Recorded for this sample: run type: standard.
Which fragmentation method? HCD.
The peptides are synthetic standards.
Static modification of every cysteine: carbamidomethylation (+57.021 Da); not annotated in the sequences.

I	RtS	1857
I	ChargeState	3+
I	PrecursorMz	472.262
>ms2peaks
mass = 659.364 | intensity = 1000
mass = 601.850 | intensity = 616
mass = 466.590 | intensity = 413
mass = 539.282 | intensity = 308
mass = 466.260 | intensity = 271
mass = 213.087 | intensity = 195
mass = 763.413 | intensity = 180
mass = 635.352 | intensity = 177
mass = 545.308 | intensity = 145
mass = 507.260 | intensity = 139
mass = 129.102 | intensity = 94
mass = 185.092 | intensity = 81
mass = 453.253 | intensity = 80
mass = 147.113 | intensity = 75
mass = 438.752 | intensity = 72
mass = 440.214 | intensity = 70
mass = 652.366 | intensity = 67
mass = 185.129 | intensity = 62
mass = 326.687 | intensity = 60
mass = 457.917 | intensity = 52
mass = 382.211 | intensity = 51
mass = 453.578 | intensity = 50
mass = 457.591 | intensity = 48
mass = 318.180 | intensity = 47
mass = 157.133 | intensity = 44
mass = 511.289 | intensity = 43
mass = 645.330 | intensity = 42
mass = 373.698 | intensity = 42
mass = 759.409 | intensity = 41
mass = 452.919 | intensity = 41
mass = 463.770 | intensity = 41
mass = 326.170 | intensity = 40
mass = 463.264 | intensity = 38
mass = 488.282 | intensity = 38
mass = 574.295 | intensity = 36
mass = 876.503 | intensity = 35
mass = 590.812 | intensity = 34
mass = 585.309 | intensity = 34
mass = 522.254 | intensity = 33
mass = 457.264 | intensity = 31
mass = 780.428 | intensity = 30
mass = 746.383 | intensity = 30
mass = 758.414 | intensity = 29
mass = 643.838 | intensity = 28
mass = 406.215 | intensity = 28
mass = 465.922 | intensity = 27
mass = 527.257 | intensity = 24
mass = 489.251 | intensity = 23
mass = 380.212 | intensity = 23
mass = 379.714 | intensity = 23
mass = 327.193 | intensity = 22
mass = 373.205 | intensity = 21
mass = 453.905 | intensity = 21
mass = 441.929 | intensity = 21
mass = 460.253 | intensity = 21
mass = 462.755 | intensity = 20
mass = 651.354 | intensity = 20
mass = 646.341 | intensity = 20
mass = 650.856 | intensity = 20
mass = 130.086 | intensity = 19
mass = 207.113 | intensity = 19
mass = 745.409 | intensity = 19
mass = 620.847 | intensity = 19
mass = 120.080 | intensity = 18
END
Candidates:
- PDLNVLQKTCVK [0.99]
Mods: only the fixed ones; Formula: C61H107N17O19S
Annotated peaks:
  147.113 y1
  406.215 y3
  507.260 y4
  635.352 y5
  318.180 y5 2+
  763.413 y6
  382.211 y6 2+
  876.503 y7
  438.752 y7 2+
  488.282 y8 2+
  545.308 y9 2+
  601.850 y10 2+
  659.364 y11 2+
  213.087 b2
  326.170 b3
  440.214 b4
  539.282 b5
  652.366 b6
  780.428 b7
  585.309 b10 2+
  129.102 y1-H2O
  130.086 y1-NH3
  489.251 y4-H2O
  745.409 y6-H2O
  746.383 y6-NH3
  373.205 y6-H2O 2+
  373.698 y6-NH3 2+
  650.856 y11-NH3 2+
  522.254 b5-NH3
  185.092 a2
  511.289 a5
  466.260 parent-H2O 3+
  466.590 parent-NH3 3+
  651.354 y11-NH3 2+ 13C